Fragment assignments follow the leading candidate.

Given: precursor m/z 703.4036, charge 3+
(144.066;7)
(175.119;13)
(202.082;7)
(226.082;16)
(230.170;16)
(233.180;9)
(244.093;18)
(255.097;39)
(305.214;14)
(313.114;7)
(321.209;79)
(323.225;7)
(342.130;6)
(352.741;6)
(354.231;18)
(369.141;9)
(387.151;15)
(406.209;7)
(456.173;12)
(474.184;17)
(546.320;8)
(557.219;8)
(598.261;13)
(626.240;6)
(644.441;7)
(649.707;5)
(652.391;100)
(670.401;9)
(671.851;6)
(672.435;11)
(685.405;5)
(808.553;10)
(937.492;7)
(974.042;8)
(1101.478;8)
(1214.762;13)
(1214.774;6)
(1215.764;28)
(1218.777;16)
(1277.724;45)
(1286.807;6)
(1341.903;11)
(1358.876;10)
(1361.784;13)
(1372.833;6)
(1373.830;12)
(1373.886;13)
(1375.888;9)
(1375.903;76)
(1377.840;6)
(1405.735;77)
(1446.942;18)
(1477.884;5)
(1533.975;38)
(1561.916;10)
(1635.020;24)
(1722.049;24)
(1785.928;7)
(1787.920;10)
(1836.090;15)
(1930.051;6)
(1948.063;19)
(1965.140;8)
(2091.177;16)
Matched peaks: 1375.903 -> y7, 255.097 -> b2-18, 1533.975 -> y9, 1722.049 -> y11, 1635.020 -> y10, 1446.942 -> y8, 474.184 -> b4, 1836.090 -> y12, 387.151 -> b3, 305.214 -> tag ion, 175.119 -> y1, 456.173 -> b4-18, 672.435 -> int PAAK(tmtpro), 1358.876 -> y7-17, 369.141 -> b3-18, 557.219 -> b5-18, 1965.140 -> y13, 144.066 -> b1, 352.741 -> y3(2+)
Proposed sequence: (ac)-TENSTSAPAAK(tmtpro)PK(tmtpro)R
Chance of being right: 0.99
Other contenders: nothing close
Theoretical neutral mass: 2107.1883 Da
Backbone bonds with an ion: 9 of 13
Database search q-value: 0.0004
Neutral mass: 2107.189 Da
Order taken from the database: P8-K11, P12-K13

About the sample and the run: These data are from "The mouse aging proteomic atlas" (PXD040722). Source species: Mus musculus. Recorded for this sample: strain: C57BL/6J; genotype: wild type; mixed in run: ages 6, 15, 24 and 30 months. Cleaved with trypsin. Instrument for these spectra: Orbitrap Fusion Lumos.